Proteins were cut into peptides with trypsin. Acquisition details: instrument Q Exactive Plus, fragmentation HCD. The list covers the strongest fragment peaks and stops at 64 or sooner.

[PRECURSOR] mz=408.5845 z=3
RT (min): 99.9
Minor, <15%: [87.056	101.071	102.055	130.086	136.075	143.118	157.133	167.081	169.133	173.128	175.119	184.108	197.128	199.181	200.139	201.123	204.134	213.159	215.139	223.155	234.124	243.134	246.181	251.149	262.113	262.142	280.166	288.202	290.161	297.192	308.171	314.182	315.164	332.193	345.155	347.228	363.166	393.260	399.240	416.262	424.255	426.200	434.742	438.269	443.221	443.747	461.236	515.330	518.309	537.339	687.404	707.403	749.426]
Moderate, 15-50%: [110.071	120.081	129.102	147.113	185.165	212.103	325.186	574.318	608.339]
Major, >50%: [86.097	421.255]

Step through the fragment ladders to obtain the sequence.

For the precursor at m/z 408.5845 in charge state 3+, the neutral mass is 1222.732 Da.

y series, read from the C-terminus, starting from water plus a proton (19.018):
y1 147.113: +128.095 = K
y2 204.134: +57.021 = G
y3 332.193: +128.059 = Q
y4 461.236: +129.043 = E
y5 574.318: +113.082 = L/I
y6 687.404: +113.086 = L/I
Between the last y ion and the whole peptide (MH+): 536.33 = an unresolved gap

b ladder from the N-terminus, baseline proton = 1.007:
b2 213.159: +212.152 = possibly L/I + V
b4 424.255: +211.096 = possibly N + P
b5 537.339: +113.084 = L/I

Putting the steps together: <gap 212.152><gap 211.096>LLLEQGK. This is not a full sequence. Mass does not tell L from I, so L stands for either.

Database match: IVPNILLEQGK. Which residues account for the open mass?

IV weighs 212.152, for the gap of 212.152.
PN weighs 211.096, for the gap of 211.096.
Total: 1222.729 Da calculated, 1222.732 Da from the precursor.

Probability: 99%
Peak annotations: 86.097: imm L/I, 87.056: imm N, 101.071: imm Q, 102.055: imm E, 129.102: y1-H2O, 130.086: y1-NH3, 147.113: y1, 185.165: a2, 204.134: y2, 213.159: b2, 314.182: y3-H2O, 315.164: y3-NH3, 325.186: int PNI, 332.193: y3, 424.255: b4, 438.269: int PNIL, 443.221: y4-H2O, 461.236: y4, 537.339: b5, 574.318: y5, 687.404: y6